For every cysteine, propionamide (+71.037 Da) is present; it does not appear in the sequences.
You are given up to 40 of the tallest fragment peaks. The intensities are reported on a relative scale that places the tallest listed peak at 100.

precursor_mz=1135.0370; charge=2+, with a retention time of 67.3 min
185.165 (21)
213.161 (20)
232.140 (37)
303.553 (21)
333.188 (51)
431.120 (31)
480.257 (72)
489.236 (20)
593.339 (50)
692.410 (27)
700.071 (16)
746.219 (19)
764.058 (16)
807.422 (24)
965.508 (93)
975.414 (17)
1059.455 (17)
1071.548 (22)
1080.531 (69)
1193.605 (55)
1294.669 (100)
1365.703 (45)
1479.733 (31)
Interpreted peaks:
a2	185.165
b2	213.161
y2	232.140
y3	333.188
y4	480.257
b4	489.236
y5	593.339
y6	692.410
y7	807.422
y9	965.508
b9	975.414
y10	1080.531
y11	1193.605
y12	1294.669
y13	1365.703
y14	1479.733
Candidates, best first:
1. IVEM[Oxidation]GDENATLDGTDVLFTGR (99%)
PTMs: oxidation on M4
Mass error: +0.6 ppm
Explained intensity: 84%
Bonds covered: 14 of 20
Organism: Bos taurus
Neutral mass: 2268.059 Da
Order taken from the database: I1-V2, E3-M4, G5-E7, G13-T14, G20-R21

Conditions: The sample is from Bos taurus. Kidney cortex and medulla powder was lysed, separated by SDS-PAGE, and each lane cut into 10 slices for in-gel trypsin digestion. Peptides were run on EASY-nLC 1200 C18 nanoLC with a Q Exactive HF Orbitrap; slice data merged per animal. Experimental condition: strain: German Holstein; material: kidney cortex and medulla; medium: total mixed ration, 15% crude protein. Protease: trypsin. The experiment used Q Exactive HF as its mass spectrometer.